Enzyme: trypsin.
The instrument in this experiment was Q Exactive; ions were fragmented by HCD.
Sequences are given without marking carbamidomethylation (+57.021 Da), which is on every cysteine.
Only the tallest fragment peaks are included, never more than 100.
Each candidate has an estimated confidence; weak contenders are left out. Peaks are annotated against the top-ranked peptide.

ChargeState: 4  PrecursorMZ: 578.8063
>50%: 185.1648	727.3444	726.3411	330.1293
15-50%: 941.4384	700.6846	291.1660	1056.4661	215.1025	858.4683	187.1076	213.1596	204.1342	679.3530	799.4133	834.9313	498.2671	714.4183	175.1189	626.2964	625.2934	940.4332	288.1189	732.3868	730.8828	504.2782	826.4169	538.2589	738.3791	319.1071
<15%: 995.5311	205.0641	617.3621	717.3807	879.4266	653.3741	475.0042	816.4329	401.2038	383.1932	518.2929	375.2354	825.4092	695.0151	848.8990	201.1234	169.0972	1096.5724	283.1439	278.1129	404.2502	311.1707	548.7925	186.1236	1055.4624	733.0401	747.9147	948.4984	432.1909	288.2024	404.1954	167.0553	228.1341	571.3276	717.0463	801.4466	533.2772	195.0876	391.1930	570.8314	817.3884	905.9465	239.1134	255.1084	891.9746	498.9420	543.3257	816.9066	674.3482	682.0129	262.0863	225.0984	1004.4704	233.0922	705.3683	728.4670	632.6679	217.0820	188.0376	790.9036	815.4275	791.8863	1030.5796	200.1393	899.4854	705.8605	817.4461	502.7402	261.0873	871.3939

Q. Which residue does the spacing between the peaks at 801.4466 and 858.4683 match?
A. Delta = 57.0217; match: glycine (G) (residue mass 57.0215).

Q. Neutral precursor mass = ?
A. The neutral mass is 2311.196 Da, from (m/z − 1.00728) × 4.

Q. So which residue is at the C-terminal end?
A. It is lysine (K).

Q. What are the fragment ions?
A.
m/z 185.1648: a_2
m/z 186.1236: y_2-H2O
m/z 187.1076: y_2-NH3
m/z 204.1342: y_2
m/z 213.1596: b_2
m/z 291.1660: y_3
m/z 311.1707: int(PVN)
m/z 319.1071: int(GM[Oxidation]N)
m/z 404.2502: y_4
m/z 432.1909: int(LGM[Oxidation]N)
m/z 498.2671: y_10^2
m/z 518.2929: y_5
m/z 533.2772: y_16^3
m/z 548.7925: y_11^2
m/z 617.3621: y_6
m/z 632.6679: y_19^3
m/z 700.6846: y_21^3
m/z 714.4183: y_7
m/z 730.8828: y_15^2
m/z 738.3791: y_22^3
m/z 799.4133: y_16^2
m/z 801.4466: y_8
m/z 826.4169: y_17-NH3^2
m/z 834.9313: y_17^2
m/z 858.4683: y_9
m/z 948.4984: y_19^2
m/z 995.5311: y_10
m/z 1096.5724: y_11

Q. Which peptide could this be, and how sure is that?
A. VLGM[Oxidation]NLAHGGHLTHGSPVNISGK (firm)

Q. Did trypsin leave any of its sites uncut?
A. Missed cleavages: none.

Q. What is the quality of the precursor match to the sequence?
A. The theoretical value, m/z 578.8037, yields a relative error of +4.6 ppm.